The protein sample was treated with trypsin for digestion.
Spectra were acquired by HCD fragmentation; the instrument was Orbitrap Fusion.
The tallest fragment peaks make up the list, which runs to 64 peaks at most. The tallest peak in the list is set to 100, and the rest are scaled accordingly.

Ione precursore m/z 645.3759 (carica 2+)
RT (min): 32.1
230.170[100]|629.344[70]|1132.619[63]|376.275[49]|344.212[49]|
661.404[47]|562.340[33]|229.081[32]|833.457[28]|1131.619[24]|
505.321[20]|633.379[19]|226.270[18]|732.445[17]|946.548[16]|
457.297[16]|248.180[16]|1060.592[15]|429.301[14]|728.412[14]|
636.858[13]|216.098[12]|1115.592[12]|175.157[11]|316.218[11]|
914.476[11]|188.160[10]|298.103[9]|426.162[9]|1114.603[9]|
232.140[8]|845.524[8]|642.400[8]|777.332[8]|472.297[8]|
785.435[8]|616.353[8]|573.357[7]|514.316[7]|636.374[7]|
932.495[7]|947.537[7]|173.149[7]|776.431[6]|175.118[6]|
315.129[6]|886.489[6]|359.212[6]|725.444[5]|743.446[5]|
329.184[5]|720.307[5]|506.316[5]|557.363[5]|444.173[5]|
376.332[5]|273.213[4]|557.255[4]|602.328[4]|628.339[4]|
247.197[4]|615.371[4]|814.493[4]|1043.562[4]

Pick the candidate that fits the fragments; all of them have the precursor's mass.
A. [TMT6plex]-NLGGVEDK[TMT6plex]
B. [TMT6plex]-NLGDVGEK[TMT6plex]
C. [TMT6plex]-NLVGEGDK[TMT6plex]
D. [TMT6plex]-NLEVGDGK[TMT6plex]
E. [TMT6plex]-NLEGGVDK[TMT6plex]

B, peptide [TMT6plex]-NLGDVGEK[TMT6plex]. Count of matched b and y ions: 8 for A, 14 for B, 6 for C, 6 for D and 6 for E.

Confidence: 99%
Explained peaks: intact tag (230.170) | a1 (316.218) | b1 (344.212) | y1 (376.275) | a2 (429.301) | b2 (457.297) | y2 (505.321) | b3 (514.316) | y3 (562.340) | b4 (629.344) | precursor-18(2+) (636.374) | precursor-17(2+) (636.858) | y4 (661.404) | b5 (728.412) | y5 (776.431) | b6 (785.435) | y6 (833.457) | b7 (914.476) | y7 (946.548)